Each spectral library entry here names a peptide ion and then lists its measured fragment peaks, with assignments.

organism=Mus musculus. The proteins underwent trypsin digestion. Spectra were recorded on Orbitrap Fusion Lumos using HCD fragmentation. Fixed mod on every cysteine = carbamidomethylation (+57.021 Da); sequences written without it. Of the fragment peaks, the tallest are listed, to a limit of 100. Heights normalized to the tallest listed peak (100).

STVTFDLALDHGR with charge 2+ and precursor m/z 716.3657
[215.138, 100.0]
[896.460, 81.0] y8
[369.199, 78.0] y3
[668.348, 70.0] y6
[1144.576, 67.9] y10
[1043.529, 65.5] y9
[781.433, 62.1] y7
[270.144, 54.1] b3-H2O
[502.220, 52.7]
[449.067, 49.6]
[597.310, 39.1] y5
[120.080, 38.8] F immonium
[136.075, 37.4]
[484.223, 35.4] y4
[210.024, 35.3]
[189.086, 35.2] b2
[187.143, 35.1]
[501.218, 30.5]
[834.404, 27.6]
[698.343, 26.4]
[389.204, 26.2] b4
[331.075, 24.6]
[205.096, 24.5]
[201.122, 24.3] int TV
[572.792, 24.1] y10^2+
[1190.574, 24.0]
[371.192, 23.2] b4-H2O
[280.128, 23.1]
[623.313, 23.1]
[522.263, 23.1] y9^2+
[178.052, 22.9]
[173.486, 22.6]
[409.035, 21.0]
[556.304, 20.5]
[1119.541, 19.5]
[173.505, 19.3]
[243.133, 18.5]
[566.288, 17.5]
[437.229, 17.3]
[622.326, 15.8] y11^2+
[364.150, 15.7] int TFD
[436.227, 15.4]
[370.165, 14.7]
[197.127, 13.8]
[204.133, 13.6]
[171.075, 13.5] b2-H2O
[674.371, 13.5]
[368.160, 13.0]
[333.178, 13.0]
[426.185, 12.7]
[177.101, 12.7]
[584.297, 12.6]
[337.150, 12.1]
[221.127, 11.9]
[619.311, 11.8]
[318.189, 11.7]
[244.092, 11.7]
[561.291, 11.5]
[1004.504, 10.9]
[538.287, 10.9]
[161.091, 10.9] a2
[232.139, 10.5] y2
[225.123, 10.5]
[419.218, 10.2]
[539.275, 10.2]
[879.430, 10.1] y8-NH3
[221.091, 10.1]
[500.215, 9.7]
[947.492, 9.6]
[1243.646, 9.4] y11
[432.246, 9.2]
[707.858, 9.1] precursor-NH3^2+
[380.207, 9.1]
[317.186, 9.1]
[143.080, 8.6]
[212.021, 8.3]
[315.168, 8.1]
[463.219, 8.1] int VTFD
[379.207, 8.1]
[183.112, 7.9] int TV-H2O
[555.301, 7.8]
[324.143, 7.8]
[595.792, 7.8]
[173.127, 7.7] int TV-CO
[452.202, 7.6]
[537.287, 7.6]
[378.201, 7.4]
[335.184, 7.4]
[129.101, 7.4]
[482.258, 7.4]
[670.367, 7.2]
[370.208, 7.2]
[288.157, 7.1] b3
[468.205, 6.9]
[651.309, 6.8]
[403.222, 6.7]
[565.284, 6.6]
[521.266, 6.6]
[175.120, 6.5] y1
[858.415, 6.4]
How sure: firm

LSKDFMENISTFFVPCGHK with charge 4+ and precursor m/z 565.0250
[598.278, 100.0] y5
[173.496, 79.7]
[120.080, 67.1] F immonium
[648.333, 60.6]
[697.868, 58.7]
[754.409, 57.1]
[316.212, 44.6]
[697.355, 43.4] y6
[844.416, 24.2] y7
[647.829, 20.5]
[700.913, 19.7]
[560.572, 17.3]
[582.812, 16.7]
[377.266, 14.9]
[700.408, 14.7]
[250.165, 14.6]
[129.102, 13.7] y1-H2O
[965.441, 13.5] b8
[991.498, 13.4] y8
[157.097, 13.4]
[560.830, 13.3]
[560.328, 13.0]
[318.144, 12.8] int STF-H2O
[299.644, 12.4] y5^2+
[311.174, 11.8]
[298.176, 11.5]
[753.908, 11.1]
[634.702, 10.7]
[200.138, 9.9]
[535.626, 9.6]
[323.680, 9.3]
[173.128, 9.3] a2
[634.376, 9.3]
[452.171, 9.1] int PCGH
[580.270, 8.9]
[524.793, 8.9]
[543.335, 8.9]
[147.112, 8.6] y1
[130.086, 8.6] y1-NH3
[330.189, 8.6]
[185.091, 8.6]
[201.123, 8.5] b2
[1041.553, 8.3]
[483.220, 8.2] b8^2+
[210.024, 8.2]
[470.182, 8.2]
[631.685, 8.2]
[766.351, 8.1]
[542.833, 8.0]
[136.075, 7.9]
[916.706, 7.8]
[845.409, 7.7]
[556.310, 7.7]
[301.170, 7.6]
[501.222, 7.5] y4
[726.394, 7.5]
[211.144, 7.2]
[295.146, 7.2]
[183.149, 7.2]
[612.343, 7.2]
[1056.561, 7.1]
[175.119, 7.0]
[424.174, 7.0]
[639.818, 7.0]
[178.053, 6.9]
[747.472, 6.7]
[521.275, 6.6]
[267.150, 6.4] y2-NH3
[698.067, 6.4]
[546.776, 6.2] y9^2+
[723.352, 6.1]
[216.136, 5.9]
[211.008, 5.9]
[336.156, 5.8] int STF
[676.300, 5.6]
[367.244, 5.5]
[185.165, 5.5]
[191.118, 5.4]
[203.462, 5.1]
[245.077, 5.0]
[185.109, 4.5]
How sure: firm

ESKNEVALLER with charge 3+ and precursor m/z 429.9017
[601.368, 100.0] y5
[417.246, 72.4] y3
[530.330, 67.1] y4
[175.119, 45.3] y1
[129.102, 38.5]
[570.254, 35.9] b5-H2O
[178.053, 25.0]
[304.160, 24.8] y2
[147.112, 21.4]
[173.491, 20.9]
[260.197, 20.2]
[303.648, 18.0]
[441.210, 15.6] b4-H2O
[588.265, 15.4] b5
[246.080, 14.1]
[553.231, 13.5]
[157.133, 12.0] int AL-CO
[287.135, 11.3] y2-NH3
[327.166, 11.2] b3-H2O
[130.086, 10.0]
[495.258, 10.0]
[143.118, 9.9] int VA-CO
[400.219, 9.9] y3-NH3
[199.180, 9.6] int LL-CO
[472.286, 9.1]
[312.161, 9.1]
[243.134, 8.7] int LE
[234.145, 8.7]
[171.112, 8.4] int VA
[669.321, 8.4] b6-H2O
[309.156, 7.9]
[423.199, 7.7]
[185.128, 7.3] int AL
[312.654, 7.2]
[444.283, 7.2]
[269.125, 7.2]
[672.407, 7.2]
[244.166, 6.9]
[552.245, 6.9]
[173.128, 6.6]
[120.080, 6.4]
[155.070, 6.2]
[832.438, 6.2]
[244.092, 5.8] int NE
[173.508, 5.7]
[571.358, 5.4]
[359.028, 5.3]
[158.092, 5.2] y1-NH3
[215.139, 5.2] int LE-CO
[169.133, 5.2]
[850.430, 5.2]
[380.195, 5.0]
[321.166, 5.0]
[160.042, 4.9]
[216.097, 4.9] int NE-CO
[700.440, 4.5] y6
[382.210, 4.5]
[424.185, 4.5]
[242.151, 4.5]
[415.230, 4.4]
[136.076, 4.4]
[740.358, 4.3] b7-H2O
[183.149, 4.3]
[285.135, 4.3]
[747.425, 4.2]
[242.187, 4.2]
[960.522, 4.2]
[978.523, 4.2]
[330.172, 4.0]
[347.229, 4.0]
[354.177, 3.9] int KNE-H2O
[641.305, 3.9]
[372.189, 3.8] int KNE
[183.113, 3.7]
[211.144, 3.7]
[398.211, 3.6]
[535.221, 3.5]
[352.194, 3.5]
[210.025, 3.4]
[284.199, 3.4] int VAL
[226.119, 3.4]
[657.348, 3.3]
[216.135, 3.3] int SK
[173.092, 3.2] b3^2+
[326.183, 3.2]
[298.213, 3.2] int ALL
[201.123, 3.1]
[743.443, 3.1]
[420.187, 3.1]
[277.117, 3.1]
[459.222, 3.1] b4
[227.176, 3.1] int LL
[919.479, 3.0]
[442.203, 3.0]
[343.160, 3.0] int NEV
[499.292, 3.0]
[353.183, 3.0]
[195.112, 3.0]
[516.314, 3.0]
[219.134, 3.0]
How sure: firm